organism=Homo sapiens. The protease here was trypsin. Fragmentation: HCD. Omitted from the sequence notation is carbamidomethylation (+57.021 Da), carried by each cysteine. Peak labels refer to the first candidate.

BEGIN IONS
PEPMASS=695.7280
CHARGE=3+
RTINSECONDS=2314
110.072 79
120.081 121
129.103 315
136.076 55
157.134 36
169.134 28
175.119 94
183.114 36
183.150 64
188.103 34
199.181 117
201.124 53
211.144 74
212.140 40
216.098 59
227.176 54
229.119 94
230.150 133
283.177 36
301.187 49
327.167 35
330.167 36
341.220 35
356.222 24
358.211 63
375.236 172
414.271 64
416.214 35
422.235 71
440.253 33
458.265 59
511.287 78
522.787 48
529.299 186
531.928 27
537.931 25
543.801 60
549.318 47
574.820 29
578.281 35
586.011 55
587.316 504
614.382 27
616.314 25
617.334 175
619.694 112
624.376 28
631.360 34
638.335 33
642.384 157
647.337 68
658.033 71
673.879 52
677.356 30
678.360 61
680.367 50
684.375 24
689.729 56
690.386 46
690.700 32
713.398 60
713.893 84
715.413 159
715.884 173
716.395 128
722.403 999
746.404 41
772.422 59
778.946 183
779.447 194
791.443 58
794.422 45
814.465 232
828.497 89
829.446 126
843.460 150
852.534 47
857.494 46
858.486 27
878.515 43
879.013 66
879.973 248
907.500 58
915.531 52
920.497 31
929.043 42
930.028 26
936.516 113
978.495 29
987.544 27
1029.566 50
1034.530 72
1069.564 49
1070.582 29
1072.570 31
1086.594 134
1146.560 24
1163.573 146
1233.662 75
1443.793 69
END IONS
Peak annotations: 175.119 [y1 +R] | 375.236 [y3 +SL] | 587.316 [y5 +PD] | 715.413 [y6 +K] | 358.211 [y6^2] | 828.497 [y7 +L] | 915.531 [y8 +S] | 1029.566 [y9 +N] | 1086.594 [y10 +G] | 543.801 [y10^2] | 1233.662 [y11 +F] | 617.334 [y11^2] | 673.879 [y12^2 +L] | 1443.793 [y13 +P] | 722.403 [y13^2] | 778.946 [y14^2 +I] | 814.465 [y15^2 +A] | 878.515 [y16^2 +K] | 586.011 [y16^3] | 929.043 [y17^2 +T] | 619.694 [y17^3] | 658.033 [y18^3 +D] | 229.119 [b2 +ID] | 330.167 [b3 +T] | 458.265 [b4 +K] | 529.299 [b5 +A] | 642.384 [b6 +I] | 1069.564 [y10-17] | 713.398 [y13-18^2] | 713.893 [y13-17^2] | 440.253 [b4-18] | 511.287 [b5-18] | 624.376 [b6-18] | 201.124 [a2] | 689.729 [precursor-18^3] | 183.150 [internal IP-28] | 211.144 [internal IP] | 212.140 [internal TK-18] | 230.150 [internal TK] | 283.177 [internal TKA-18] | 301.187 [internal TKA] | 414.271 [internal TKAI] | 416.214 [internal DTKA] | 616.314 [internal PLFGNS] | 120.081 [immonium F] | 779.447 [y14^2 isotope] | 879.013 [y16^2 isotope]
Candidates:
1. IDTKAIPLFGNSLKPDSLR [0.99]
Molecular formula: C94H157N25O28
Error: -0.4 ppm
Cleavages seen: 16 of 18
Taxon: Homo sapiens
Measured neutral mass: 2084.162 Da
Residues the ladder does not order: P15-D16, S17-L18